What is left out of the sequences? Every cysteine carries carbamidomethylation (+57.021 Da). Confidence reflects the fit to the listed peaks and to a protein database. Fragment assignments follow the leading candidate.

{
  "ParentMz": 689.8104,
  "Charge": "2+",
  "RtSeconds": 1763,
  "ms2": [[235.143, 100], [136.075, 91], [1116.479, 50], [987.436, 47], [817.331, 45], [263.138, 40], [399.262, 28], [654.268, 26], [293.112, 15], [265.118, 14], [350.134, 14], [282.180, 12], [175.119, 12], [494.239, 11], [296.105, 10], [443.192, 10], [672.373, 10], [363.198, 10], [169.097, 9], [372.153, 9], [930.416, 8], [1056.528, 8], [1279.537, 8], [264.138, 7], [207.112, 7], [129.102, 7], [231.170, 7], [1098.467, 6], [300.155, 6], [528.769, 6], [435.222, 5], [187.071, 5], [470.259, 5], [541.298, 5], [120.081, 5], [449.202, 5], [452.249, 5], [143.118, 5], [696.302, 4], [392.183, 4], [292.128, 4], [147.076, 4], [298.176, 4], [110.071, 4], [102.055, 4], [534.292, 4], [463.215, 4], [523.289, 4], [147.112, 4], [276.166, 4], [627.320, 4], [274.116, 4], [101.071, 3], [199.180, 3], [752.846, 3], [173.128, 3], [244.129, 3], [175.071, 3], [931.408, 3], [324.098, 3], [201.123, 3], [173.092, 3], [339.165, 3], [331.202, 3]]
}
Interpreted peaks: 175.119 = y1 +R | 276.166 = y2 +T | 363.198 = y3 +S | 494.239 = y4 +M | 654.268 = y5 +C | 817.331 = y6 +Y | 930.416 = y7 +L | 987.436 = y8 +G | 1116.479 = y9 +E | 1279.537 = y10 +Y | 263.138 = b2 +VY | 392.183 = b3 +E | 449.202 = b4 +G | 1098.467 = y9-H2O | 235.143 = a2 | 187.071 = int. EG | 265.118 = int. YE-CO | 293.112 = int. YE | 296.105 = int. YC-CO | 300.155 = int. EGL | 324.098 = int. YC | 350.134 = int. YEG | 463.215 = int. YEGL | 102.055 = imm. E | 136.075 = imm. Y
Likeliest peptide: VYEGLYCMSTR 99%
PTMs: only the fixed ones; Formula: C59H91N15O19S2; Theoretical neutral mass: 1377.6057 Da; Cleavages seen: 10 of 10; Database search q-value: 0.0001; Protein: 26S proteasome non-ATPase regulatory subunit 6 homolog (RPN7, Q93Y35); Taxon: Arabidopsis thaliana; Order not fixed by the main ion series: none

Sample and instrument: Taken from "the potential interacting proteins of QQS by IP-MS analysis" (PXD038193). In terms of species, the sample is from Arabidopsis thaliana. The sample: material: anthers; time: flower stage 12-15; genotype: QQS overexpression (35S:QQS-Flag); extract: anti-FLAG immunoprecipitation. Protein cleavage by trypsin. The mass spectrometer used was LTQ, with HCD as the fragmentation method.